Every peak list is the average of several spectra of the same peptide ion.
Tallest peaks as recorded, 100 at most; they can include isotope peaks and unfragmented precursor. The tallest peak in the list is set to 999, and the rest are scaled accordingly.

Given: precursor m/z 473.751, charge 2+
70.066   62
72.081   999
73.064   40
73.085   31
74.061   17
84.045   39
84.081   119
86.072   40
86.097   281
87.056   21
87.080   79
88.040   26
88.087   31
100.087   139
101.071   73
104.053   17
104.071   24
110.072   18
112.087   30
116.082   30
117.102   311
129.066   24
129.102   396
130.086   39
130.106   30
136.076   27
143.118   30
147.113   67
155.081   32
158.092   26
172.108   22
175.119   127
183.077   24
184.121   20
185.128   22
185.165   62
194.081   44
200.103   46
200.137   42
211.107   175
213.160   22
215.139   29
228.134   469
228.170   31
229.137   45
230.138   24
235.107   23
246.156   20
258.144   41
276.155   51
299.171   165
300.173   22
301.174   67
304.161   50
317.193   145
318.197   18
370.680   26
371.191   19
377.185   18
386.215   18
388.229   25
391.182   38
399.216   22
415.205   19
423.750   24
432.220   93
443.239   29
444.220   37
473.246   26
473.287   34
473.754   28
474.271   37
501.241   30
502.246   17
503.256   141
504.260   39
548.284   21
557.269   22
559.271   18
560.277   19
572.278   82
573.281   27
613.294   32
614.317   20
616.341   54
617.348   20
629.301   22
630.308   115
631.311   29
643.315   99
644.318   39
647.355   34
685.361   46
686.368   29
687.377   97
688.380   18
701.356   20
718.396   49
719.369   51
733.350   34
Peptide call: VQAL(diox)ADAAR [0.99]
Modified residues: dioxidation on L4
Monoisotopic mass: 945.4880 Da
Order taken from the database: V1-Q2
Assigned peaks:
175.119 → y1
246.156 → y2
317.193 → y3
432.220 → y4
503.256 → y5
719.369 → y7
228.134 → b2
299.171 → b3
630.308 → b6
158.092 → y1-NH3
211.107 → b2-NH3
200.137 → a2
473.754 → prec^2
172.108 → int. QA-CO
200.103 → int. QA
72.081 → imm V
84.045 → imm Q-NH3
86.097 → imm L/I
88.040 → imm D
101.071 → imm Q
112.087 → imm R-NH3
73.085 → imm V+i
229.137 → b2+i
300.173 → b3+i
318.197 → y3+i
504.260 → y5+i
631.311 → b6+i

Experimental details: Sample source (organism): Escherichia coli. Fragmentation = HCD.